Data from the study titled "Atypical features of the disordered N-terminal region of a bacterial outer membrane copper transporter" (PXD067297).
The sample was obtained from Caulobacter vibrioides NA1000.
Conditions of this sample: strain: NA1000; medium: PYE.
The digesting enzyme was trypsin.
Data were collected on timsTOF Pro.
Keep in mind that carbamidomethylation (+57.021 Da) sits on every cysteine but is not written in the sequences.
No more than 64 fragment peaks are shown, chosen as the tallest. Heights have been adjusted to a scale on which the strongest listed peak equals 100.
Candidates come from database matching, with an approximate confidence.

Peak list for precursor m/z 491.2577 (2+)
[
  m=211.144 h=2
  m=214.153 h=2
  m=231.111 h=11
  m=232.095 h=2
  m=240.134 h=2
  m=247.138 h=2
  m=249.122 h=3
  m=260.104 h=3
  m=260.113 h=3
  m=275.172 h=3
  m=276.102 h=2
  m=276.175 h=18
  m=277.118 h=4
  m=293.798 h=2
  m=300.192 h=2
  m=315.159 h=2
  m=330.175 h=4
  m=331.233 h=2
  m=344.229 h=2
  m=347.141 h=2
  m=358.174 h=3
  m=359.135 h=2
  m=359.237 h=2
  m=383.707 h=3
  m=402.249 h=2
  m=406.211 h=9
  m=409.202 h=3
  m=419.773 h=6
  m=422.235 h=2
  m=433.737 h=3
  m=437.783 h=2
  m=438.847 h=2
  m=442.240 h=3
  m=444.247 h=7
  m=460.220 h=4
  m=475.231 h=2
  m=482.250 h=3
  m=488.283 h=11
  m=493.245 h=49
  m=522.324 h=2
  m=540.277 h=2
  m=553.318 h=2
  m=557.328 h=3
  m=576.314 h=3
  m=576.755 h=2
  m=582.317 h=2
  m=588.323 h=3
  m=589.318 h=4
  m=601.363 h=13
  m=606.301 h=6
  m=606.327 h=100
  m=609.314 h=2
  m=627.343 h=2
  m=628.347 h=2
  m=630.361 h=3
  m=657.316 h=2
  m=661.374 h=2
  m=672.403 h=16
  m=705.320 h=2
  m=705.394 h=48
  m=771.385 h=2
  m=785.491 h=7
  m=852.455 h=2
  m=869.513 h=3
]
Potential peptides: {"EFVLSMGAK": "99%"}
Error: +0.8 ppm | Intensity explained: 56% | Bonds covered: 6 of 8 | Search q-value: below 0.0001 | Protein: Alcohol dehydrogenase (CCNA_03181, A0A0H3CCH1) | Position in protein: 244-252 | Taxon: Caulobacter vibrioides | Neutral mass: 980.501 Da | Stretches of unproven order: G7-K9
Fragment ions:
[
  m=211.144 h=2 (?)
  m=214.153 h=2 (?)
  m=231.111 h=11 (?)
  m=232.095 h=2 (?)
  m=240.134 h=2 (?)
  m=247.138 h=2 (?)
  m=249.122 h=3 (a(2)+)
  m=260.104 h=3 (int(MGA))
  m=260.113 h=3 (?)
  m=275.172 h=3 (y(3)+)
  m=276.102 h=2 (int(SMG))
  m=276.175 h=18 (?)
  m=277.118 h=4 (b(2)+)
  m=293.798 h=2 (?)
  m=300.192 h=2 (int(VLS))
  m=315.159 h=2 (?)
  m=330.175 h=4 (?)
  m=331.233 h=2 (?)
  m=344.229 h=2 (?)
  m=347.141 h=2 (int(SMGA))
  m=358.174 h=3 (b(3)-H2O+)
  m=359.135 h=2 (?)
  m=359.237 h=2 (?)
  m=383.707 h=3 (?)
  m=402.249 h=2 (?)
  m=406.211 h=9 (y(4)+)
  m=409.202 h=3 (?)
  m=419.773 h=6 (?)
  m=422.235 h=2 (?)
  m=433.737 h=3 (?)
  m=437.783 h=2 (?)
  m=438.847 h=2 (?)
  m=442.240 h=3 (?)
  m=444.247 h=7 (?)
  m=460.220 h=4 (?)
  m=475.231 h=2 (y(5)-H2O+)
  m=482.250 h=3 (p-H2O++)
  m=488.283 h=11 (?)
  m=493.245 h=49 (y(5)+)
  m=522.324 h=2 (?)
  m=540.277 h=2 (?)
  m=553.318 h=2 (?)
  m=557.328 h=3 (?)
  m=576.314 h=3 (?)
  m=576.755 h=2 (?)
  m=582.317 h=2 (?)
  m=588.323 h=3 (y(6)-H2O+)
  m=589.318 h=4 (?)
  m=601.363 h=13 (?)
  m=606.301 h=6 (?)
  m=606.327 h=100 (y(6)+)
  m=609.314 h=2 (?)
  m=627.343 h=2 (?)
  m=628.347 h=2 (?)
  m=630.361 h=3 (?)
  m=657.316 h=2 (?)
  m=661.374 h=2 (?)
  m=672.403 h=16 (?)
  m=705.320 h=2 (?)
  m=705.394 h=48 (y(7)+)
  m=771.385 h=2 (?)
  m=785.491 h=7 (?)
  m=852.455 h=2 (y(8)+)
  m=869.513 h=3 (?)
]